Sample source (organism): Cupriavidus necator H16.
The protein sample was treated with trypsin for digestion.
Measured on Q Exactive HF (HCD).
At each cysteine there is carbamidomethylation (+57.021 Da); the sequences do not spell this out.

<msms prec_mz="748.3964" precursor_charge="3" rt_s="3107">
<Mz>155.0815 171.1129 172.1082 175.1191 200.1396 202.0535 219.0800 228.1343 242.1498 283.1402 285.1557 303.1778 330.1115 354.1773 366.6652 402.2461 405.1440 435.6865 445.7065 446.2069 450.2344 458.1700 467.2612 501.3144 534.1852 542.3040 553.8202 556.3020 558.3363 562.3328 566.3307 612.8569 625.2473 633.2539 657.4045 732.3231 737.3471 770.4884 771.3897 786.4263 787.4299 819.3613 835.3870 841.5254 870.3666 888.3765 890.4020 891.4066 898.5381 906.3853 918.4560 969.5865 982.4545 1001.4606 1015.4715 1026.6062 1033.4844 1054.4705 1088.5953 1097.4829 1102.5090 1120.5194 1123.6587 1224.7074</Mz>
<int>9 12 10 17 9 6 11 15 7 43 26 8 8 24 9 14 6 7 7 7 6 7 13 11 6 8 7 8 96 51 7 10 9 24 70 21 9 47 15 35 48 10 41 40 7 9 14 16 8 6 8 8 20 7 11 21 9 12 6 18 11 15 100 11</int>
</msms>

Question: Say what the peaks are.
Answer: y1+ +R (175.1191) | y2+ +Q (303.1778) | y3+ +V (402.2461) | y4+ +V (501.3144) | y5+ +G (558.3363) | y6+ +V (657.4045) | y7+ +L (770.4884) | y8+ +A (841.5254) | y9+ +Q (969.5865) | y10+ +G (1026.6062) | y11+ +P (1123.6587) | y11++ (562.3328) | y12+ +T (1224.7074) | y12++ (612.8569) | b2+ +AM(+15.99) (219.0800) | b4+ +GE (405.1440) | b5+ +E (534.1852) | b6+ +V (633.2539) | b7+ +V (732.3231) | b8+ +S (819.3613) | b9+ +S (906.3853) | b11+ +LT (1120.5194) | y11-NH3++ (553.8202) | b2-CH4SO+ (155.0815) | b9-H2O+ (888.3765) | b10-H2O+ (1001.4606) | b11-H2O+ (1102.5090) | VQ-CO internal (200.1396) | VQ internal (228.1343) | PGQ internal (283.1402) | PGQA internal (354.1773) | PGQAL internal (467.2612) | PGQALV internal (566.3307)

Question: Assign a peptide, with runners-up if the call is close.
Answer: AM(+15.99)GEEVVSSLTPGQALVGVVQR, 99%
Probably mixed in: GLNLDFPLSEDM(+15.99)K/2 at m/z 747.86, with b2+ (171.1129) | b3+ (285.1557) | y5+ (625.2473) | y7+ (835.3870) | y8+ (982.4545) | y9+ (1097.4829)